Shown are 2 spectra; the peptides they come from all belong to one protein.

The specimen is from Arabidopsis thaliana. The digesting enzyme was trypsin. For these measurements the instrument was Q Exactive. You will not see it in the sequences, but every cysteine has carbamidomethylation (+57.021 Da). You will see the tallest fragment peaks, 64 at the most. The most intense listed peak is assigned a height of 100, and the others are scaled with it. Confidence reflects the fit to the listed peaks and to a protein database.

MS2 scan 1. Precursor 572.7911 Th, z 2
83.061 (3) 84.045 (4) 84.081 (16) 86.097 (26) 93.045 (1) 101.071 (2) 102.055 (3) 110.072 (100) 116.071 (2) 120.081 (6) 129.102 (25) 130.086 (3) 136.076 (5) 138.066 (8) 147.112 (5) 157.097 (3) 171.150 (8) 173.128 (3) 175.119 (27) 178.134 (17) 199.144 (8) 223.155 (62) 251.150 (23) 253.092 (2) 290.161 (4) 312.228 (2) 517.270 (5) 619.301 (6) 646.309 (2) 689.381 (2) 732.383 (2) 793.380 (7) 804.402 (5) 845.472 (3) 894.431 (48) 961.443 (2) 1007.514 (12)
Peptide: HITFENVER [0.99]
Identified fragments:
83.061 (3)(unknown) 84.045 (4)(Imm-E-H2O) 84.081 (16)(unknown) 86.097 (26)(Imm-L/I) 93.045 (1)(unknown) 101.071 (2)(unknown) 102.055 (3)(Imm-E) 110.072 (100)(Imm-H) 116.071 (2)(unknown) 120.081 (6)(Imm-F) 129.102 (25)(unknown) 130.086 (3)(unknown) 136.076 (5)(unknown) 138.066 (8)(unknown) 147.112 (5)(unknown) 157.097 (3)(unknown) 171.150 (8)(unknown) 173.128 (3)(unknown) 175.119 (27)(y_1+) 178.134 (17)(unknown) 199.144 (8)(unknown) 223.155 (62)(a_2+) 251.150 (23)(b_2+) 253.092 (2)(unknown) 290.161 (4)(unknown) 312.228 (2)(unknown) 517.270 (5)(y_4+) 619.301 (6)(unknown) 646.309 (2)(y_5+) 689.381 (2)(unknown) 732.383 (2)(unknown) 793.380 (7)(y_6+) 804.402 (5)(unknown) 845.472 (3)(unknown) 894.431 (48)(y_7+) 961.443 (2)(unknown) 1007.514 (12)(y_8+)

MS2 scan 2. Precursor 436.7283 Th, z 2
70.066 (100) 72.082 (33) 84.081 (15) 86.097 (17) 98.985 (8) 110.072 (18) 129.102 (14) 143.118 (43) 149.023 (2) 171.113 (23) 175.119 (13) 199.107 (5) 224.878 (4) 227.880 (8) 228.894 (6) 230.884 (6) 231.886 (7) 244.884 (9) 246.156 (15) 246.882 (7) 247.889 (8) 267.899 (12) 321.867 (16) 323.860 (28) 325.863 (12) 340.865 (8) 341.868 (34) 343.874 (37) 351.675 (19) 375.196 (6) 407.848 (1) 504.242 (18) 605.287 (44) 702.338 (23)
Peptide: AVPTEEAR [0.99]
Identified fragments:
70.066 (100)(Imm-P) 72.082 (33)(Imm-V) 84.081 (15)(unknown) 86.097 (17)(unknown) 98.985 (8)(unknown) 110.072 (18)(unknown) 129.102 (14)(unknown) 143.118 (43)(a_2+) 149.023 (2)(unknown) 171.113 (23)(b_2+) 175.119 (13)(y_1+) 199.107 (5)(internal-PT) 224.878 (4)(unknown) 227.880 (8)(unknown) 228.894 (6)(unknown) 230.884 (6)(unknown) 231.886 (7)(unknown) 244.884 (9)(unknown) 246.156 (15)(y_2+) 246.882 (7)(unknown) 247.889 (8)(unknown) 267.899 (12)(unknown) 321.867 (16)(unknown) 323.860 (28)(unknown) 325.863 (12)(unknown) 340.865 (8)(unknown) 341.868 (34)(unknown) 343.874 (37)(unknown) 351.675 (19)(y_6++) 375.196 (6)(y_3+) 407.848 (1)(unknown) 504.242 (18)(y_4+) 605.287 (44)(y_5+) 702.338 (23)(y_6+)

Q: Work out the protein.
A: Ras-related protein RABA1e (RABA1E, O49513).

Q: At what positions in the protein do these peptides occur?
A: HITFENVER (98-106), AVPTEEAR (135-142).

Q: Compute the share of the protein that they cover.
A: 17 out of 217 residues (8%).